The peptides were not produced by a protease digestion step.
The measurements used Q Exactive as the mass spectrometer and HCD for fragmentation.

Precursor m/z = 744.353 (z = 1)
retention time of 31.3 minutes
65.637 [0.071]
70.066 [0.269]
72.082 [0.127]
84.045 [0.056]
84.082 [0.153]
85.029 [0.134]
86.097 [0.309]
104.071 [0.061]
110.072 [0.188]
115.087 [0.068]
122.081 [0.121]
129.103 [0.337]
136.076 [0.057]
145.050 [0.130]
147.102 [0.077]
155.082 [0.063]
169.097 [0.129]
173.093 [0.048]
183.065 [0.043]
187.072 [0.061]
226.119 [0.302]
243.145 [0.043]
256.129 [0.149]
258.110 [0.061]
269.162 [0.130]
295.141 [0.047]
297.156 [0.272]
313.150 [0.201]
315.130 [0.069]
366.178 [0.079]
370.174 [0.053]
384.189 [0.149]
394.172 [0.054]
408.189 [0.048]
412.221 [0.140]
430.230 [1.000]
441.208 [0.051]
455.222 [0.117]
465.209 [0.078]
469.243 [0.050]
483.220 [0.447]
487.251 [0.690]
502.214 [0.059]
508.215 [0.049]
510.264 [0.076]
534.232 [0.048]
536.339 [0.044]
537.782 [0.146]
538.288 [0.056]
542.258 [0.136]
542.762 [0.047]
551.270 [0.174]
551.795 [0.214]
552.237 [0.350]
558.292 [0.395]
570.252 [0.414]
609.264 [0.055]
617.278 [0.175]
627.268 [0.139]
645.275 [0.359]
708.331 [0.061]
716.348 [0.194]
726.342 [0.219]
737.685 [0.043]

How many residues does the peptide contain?
Length: 9 residues.

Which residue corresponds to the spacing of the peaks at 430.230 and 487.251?
Gap 57.021: glycine (G), residue mass 57.021.

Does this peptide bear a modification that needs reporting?
No, none to report.

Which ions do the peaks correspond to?
imm P 70.066
imm V 72.082
imm E-H2O 84.045
GP internal 155.082
PA internal 169.097
b2 187.072
AGP internal 226.119
PAS internal 256.129
b3 258.110
AGPA internal 297.156
GPAS internal 313.150
b4 315.130
b5-H2O 394.172
y5-H2O 412.221
y5 430.230
a6 455.222
b6-H2O 465.209
y6-H2O 469.243
b6 483.220
y6 487.251
a7 542.258
b7-H2O 552.237
y7 558.292
b7 570.252
b8-H2O 609.264
b8 627.268
parent-H2O 726.342

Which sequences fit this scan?
GEAGPASGV, probability 0.99

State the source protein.
Ankyrin repeat and KH domain-containing protein 1 (ANKHD1, Q8IWZ3), residues 48 to 56.

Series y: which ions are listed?
y5, y6 and y7.